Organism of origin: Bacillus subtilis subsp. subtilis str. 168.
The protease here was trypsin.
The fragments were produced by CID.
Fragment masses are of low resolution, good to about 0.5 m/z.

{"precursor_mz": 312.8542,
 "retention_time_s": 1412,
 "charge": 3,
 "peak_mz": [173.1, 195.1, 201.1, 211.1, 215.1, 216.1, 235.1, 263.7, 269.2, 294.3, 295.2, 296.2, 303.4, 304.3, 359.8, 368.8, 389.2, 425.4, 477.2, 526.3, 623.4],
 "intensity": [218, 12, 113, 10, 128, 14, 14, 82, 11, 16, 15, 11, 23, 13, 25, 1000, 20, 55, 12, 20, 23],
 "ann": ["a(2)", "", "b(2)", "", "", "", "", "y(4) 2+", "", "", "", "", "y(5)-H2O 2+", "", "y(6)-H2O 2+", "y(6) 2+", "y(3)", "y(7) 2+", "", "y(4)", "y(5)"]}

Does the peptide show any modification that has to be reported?
None.

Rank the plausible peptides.
SLLPHLEK [secure, 99%]

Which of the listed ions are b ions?
b2.

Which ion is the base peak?
For m/z 368.8, the assignment is y(6) 2+: the last 6 residues (LPHLEK), charge 2+.